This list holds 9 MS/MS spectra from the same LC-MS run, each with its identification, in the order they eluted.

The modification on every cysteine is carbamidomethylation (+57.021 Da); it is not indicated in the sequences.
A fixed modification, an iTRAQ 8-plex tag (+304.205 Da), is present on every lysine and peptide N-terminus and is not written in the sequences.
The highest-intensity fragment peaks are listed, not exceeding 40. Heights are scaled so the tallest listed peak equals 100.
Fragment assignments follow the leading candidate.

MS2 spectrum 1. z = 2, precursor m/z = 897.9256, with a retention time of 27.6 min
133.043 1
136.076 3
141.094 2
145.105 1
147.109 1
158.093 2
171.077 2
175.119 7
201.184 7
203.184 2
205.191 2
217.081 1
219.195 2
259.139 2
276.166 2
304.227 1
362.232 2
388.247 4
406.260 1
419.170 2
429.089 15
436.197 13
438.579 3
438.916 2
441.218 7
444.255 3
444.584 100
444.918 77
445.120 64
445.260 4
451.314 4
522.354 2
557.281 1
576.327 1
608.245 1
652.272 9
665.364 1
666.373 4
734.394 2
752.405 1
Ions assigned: 133.04 imm. C(cam), 136.08 imm. Y, 158.09 y1-NH3, 175.12 y1, 259.14 y2-NH3, 276.17 y2, 406.26 b1, 419.17 y3-NH3, 436.20 y3, 576.33 b3-H2O, 652.27 y5, 734.39 b5-H2O, 752.41 b5
Best hit: TTSASLYDTDCTR
Estimated confidence: 90%
Backbone bonds with an ion: 6 of 12

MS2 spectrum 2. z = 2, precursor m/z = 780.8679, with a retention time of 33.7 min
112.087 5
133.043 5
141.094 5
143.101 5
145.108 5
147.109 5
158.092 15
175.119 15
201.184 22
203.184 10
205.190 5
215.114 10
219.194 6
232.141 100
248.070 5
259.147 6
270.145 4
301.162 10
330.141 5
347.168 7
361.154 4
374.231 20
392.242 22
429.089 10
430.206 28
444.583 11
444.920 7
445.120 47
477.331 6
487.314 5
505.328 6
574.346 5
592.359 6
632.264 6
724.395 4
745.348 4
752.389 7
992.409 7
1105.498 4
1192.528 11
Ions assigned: 112.09 imm. R-NH3, 133.04 imm. C(cam), 158.09 y1-NH3, 175.12 y1, 215.11 y2-NH3, 232.14 y2, 248.07 SC internal, 330.14 y3-NH3, 347.17 y3, 361.15 LSC internal, 392.24 b1, 430.21 y4-CH4SO, 477.33 a2, 487.31 b2-H2O, 505.33 b2, 574.35 b3-H2O, 592.36 b3, 632.26 y6-CH4SO, 724.40 a4, 745.35 y7-CH4SO, 752.39 b4, 992.41 y9-CH4SO, 1105.50 y10-CH4SO
Best hit: SLSCLSDM(ox)DGR
Estimated confidence: 99%
Backbone bonds with an ion: 7 of 10

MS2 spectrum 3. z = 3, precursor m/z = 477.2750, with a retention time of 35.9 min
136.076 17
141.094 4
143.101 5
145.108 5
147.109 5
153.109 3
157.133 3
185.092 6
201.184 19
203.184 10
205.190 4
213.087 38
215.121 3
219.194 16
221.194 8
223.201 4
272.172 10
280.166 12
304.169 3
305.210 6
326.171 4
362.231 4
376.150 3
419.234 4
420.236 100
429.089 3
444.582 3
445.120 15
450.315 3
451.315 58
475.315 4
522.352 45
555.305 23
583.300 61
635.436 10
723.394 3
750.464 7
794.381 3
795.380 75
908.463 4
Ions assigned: 136.08 imm. Y, 185.09 PD-CO internal, 213.09 PD internal, 305.21 cleaved tag, 326.17 PDL internal, 376.15 YPD internal, 420.24 b1, 451.32 y1, 522.35 y2, 555.31 a2, 583.30 b2, 635.44 y3, 750.46 y4, 795.38 b4, 908.46 b5
Best hit: DYPDLAK
Estimated confidence: 99%
Backbone bonds with an ion: 6 of 6

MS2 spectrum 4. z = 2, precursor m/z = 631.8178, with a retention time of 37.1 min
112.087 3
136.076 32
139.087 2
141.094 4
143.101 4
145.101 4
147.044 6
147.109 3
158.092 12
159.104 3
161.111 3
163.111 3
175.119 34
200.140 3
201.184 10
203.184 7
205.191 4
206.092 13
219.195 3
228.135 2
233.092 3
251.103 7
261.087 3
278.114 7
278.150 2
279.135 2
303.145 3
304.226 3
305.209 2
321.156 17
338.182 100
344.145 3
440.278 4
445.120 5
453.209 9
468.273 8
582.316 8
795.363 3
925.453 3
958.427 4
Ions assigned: 112.09 imm. R-NH3, 136.08 imm. Y, 158.09 y1-NH3, 175.12 y1, 200.14 NL-CO internal, 228.14 NL internal, 305.21 cleaved tag, 321.16 y2-NH3, 338.18 y2, 344.15 LDD internal, 440.28 a1, 453.21 y3, 468.27 b1, 582.32 b2, 795.36 y6, 925.45 b5
Best hit: YNLDDYR
Estimated confidence: 99%
Backbone bonds with an ion: 5 of 6

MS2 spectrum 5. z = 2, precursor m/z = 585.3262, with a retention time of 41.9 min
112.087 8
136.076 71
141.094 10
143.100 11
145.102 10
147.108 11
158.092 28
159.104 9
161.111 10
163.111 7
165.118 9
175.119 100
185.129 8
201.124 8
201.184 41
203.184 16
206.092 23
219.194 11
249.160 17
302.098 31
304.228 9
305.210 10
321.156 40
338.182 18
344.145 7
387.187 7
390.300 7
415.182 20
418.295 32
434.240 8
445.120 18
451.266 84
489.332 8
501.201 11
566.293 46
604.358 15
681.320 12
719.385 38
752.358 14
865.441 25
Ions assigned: 112.09 imm. R-NH3, 136.08 imm. Y, 158.09 y1-NH3, 175.12 y1, 302.10 ADD internal, 305.21 cleaved tag, 321.16 y2-NH3, 338.18 y2, 344.15 DDL internal, 390.30 a1, 415.18 ADDL internal, 418.30 b1, 434.24 y3-NH3, 451.27 y3, 489.33 b2, 566.29 y4, 604.36 b3, 681.32 y5, 719.39 b4, 752.36 y6
Best hit: LADDLYR
Estimated confidence: 99%
Backbone bonds with an ion: 6 of 6

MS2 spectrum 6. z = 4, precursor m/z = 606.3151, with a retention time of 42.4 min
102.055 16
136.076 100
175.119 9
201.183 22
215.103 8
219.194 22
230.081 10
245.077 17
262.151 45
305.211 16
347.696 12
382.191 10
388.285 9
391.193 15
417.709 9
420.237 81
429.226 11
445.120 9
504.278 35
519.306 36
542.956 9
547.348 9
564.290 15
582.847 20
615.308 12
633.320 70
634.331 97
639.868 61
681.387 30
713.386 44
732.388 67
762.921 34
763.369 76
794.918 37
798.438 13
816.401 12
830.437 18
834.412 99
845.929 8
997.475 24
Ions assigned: 102.06 imm. E, 136.08 imm. Y, 175.12 y1, 215.10 VD internal, 245.08 DE internal, 262.15 y2, 305.21 cleaved tag, 391.19 y3, 420.24 b1, 504.28 y4, 519.31 b2, 547.35 NK internal, 582.85 y7(2+), 615.31 y5-H2O, 633.32 y5, 634.33 b3, 639.87 y8(2+), 681.39 y9-CH4SO(2+), 713.39 y9(2+), 732.39 y6, 762.92 y10-CH4SO(2+), 763.37 b4, 794.92 y10(2+), 798.44 y11-CH4SO(2+), 816.40 b5-H2O, 830.44 y11(2+), 834.41 b5, 845.93 b9(2+), 997.48 b6
Best hit: DVDEAYM(ox)NKVELESR
Estimated confidence: 99%
Backbone bonds with an ion: 14 of 14

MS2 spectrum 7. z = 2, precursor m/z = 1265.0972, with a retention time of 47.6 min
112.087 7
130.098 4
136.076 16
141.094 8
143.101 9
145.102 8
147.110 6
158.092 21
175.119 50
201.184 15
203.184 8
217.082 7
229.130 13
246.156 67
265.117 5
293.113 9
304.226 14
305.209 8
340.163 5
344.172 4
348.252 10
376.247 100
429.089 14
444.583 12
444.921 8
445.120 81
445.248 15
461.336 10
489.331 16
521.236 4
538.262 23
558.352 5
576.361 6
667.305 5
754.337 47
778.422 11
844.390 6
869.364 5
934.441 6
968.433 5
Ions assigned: 112.09 imm. R-NH3, 136.08 imm. Y, 158.09 y1-NH3, 175.12 y1, 217.08 SE internal, 229.13 y2-NH3, 246.16 y2, 265.12 EY-CO internal, 293.11 EY internal, 305.21 cleaved tag, 348.25 a1, 376.25 b1, 461.34 a2, 489.33 b2, 521.24 y4-NH3, 538.26 y4, 558.35 b3-H2O, 576.36 b3, 667.31 y5, 754.34 y6, 778.42 b5, 869.36 y7, 968.43 y8
Best hit: AISSDM(ox)FFGREVDSEYEAR
Estimated confidence: 99%
Backbone bonds with an ion: 11 of 18

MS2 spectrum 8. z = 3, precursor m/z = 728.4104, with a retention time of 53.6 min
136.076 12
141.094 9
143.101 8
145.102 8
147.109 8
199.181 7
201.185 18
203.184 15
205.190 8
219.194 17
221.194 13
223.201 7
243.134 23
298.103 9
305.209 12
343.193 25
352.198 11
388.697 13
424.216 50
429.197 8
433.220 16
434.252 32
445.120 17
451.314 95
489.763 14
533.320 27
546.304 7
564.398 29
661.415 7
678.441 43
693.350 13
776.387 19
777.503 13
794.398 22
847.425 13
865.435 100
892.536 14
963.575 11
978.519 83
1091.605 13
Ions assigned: 243.13 LE internal, 305.21 cleaved tag, 429.20 LEAD internal, 434.25 b1, 451.31 y1, 533.32 b2, 564.40 y2, 661.42 y3-NH3, 678.44 y3, 693.35 b3, 776.39 b4-H2O, 777.50 y4, 794.40 b4, 847.43 b5-H2O, 865.44 b5, 892.54 y5, 963.58 y6, 978.52 b6, 1091.61 b7
Best hit: EVCTALLEADVNIK
Estimated confidence: 99%
Backbone bonds with an ion: 13 of 13

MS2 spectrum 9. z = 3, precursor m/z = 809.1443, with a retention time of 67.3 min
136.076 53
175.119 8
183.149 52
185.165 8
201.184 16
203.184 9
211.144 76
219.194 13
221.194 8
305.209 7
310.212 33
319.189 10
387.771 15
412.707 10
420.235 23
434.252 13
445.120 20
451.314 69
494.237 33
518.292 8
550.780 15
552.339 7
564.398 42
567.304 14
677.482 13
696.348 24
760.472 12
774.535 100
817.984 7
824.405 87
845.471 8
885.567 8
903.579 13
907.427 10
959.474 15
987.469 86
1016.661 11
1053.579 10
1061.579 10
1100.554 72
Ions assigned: 136.08 imm. Y, 183.15 LP-CO internal, 211.14 LP internal, 305.21 cleaved tag, 310.21 PLV internal, 387.77 y4(2+), 420.24 b1, 451.31 y1, 552.34 PLVIE internal, 564.40 y2, 567.30 b2, 677.48 y3, 696.35 b3, 774.54 y4, 824.41 b4, 885.57 y5-H2O, 903.58 y5, 959.47 a5, 987.47 b5, 1016.66 y6, 1100.55 b6
Best hit: DFEQYLPLVIEPLIK
Estimated confidence: 99%
Backbone bonds with an ion: 12 of 14

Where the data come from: The sample derives from Rattus rattus. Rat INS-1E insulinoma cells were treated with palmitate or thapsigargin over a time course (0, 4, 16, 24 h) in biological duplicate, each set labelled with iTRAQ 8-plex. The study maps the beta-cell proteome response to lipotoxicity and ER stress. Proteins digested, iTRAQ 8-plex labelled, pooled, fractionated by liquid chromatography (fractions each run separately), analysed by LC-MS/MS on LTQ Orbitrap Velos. Sample conditions: material: INS-1E insulinoma cells; strain: INS-1E. Cleaved with trypsin. MS/MS on LTQ Orbitrap Velos, fragmentation by HCD.